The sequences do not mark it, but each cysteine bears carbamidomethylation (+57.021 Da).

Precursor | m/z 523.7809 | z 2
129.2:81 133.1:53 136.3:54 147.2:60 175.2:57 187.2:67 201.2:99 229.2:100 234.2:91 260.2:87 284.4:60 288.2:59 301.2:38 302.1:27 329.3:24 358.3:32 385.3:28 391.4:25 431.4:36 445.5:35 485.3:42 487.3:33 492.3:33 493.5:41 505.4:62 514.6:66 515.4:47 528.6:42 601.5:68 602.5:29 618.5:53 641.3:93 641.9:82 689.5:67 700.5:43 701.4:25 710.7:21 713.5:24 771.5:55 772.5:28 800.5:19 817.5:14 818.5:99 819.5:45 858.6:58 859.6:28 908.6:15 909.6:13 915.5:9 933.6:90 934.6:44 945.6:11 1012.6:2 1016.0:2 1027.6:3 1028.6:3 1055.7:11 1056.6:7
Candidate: LDEALNMLK, probability 99%
Modifications: none
Elemental formula: C45H79N11O15S
Calculated monoisotopic mass: 1045.5478 Da
Explained intensity: 41%
Bonds covered: 8 of 8
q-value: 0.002
Neutral mass: 1045.547 Da
Order taken from the database: none
Peak labels:
129.2  y1-18
147.2  y1
201.2  a2
229.2  b2
260.2  y2
358.3  b3
391.4  y3
505.4  y4
514.6  p-18(2+)
618.5  y5
689.5  y6
800.5  y7-18
818.5  y7
819.5  y7 isotope
915.5  y8-18
933.6  y8
934.6  y8 isotope

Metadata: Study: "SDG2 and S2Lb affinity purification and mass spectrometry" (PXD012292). The biological source of the sample is Arabidopsis thaliana. Sample details: material: seedlings; time: 10 days old. The protein sample was treated with trypsin for digestion. The experiment used Orbitrap Fusion as its mass spectrometer. Fragments were measured at unit resolution, so match them within 0.5 m/z.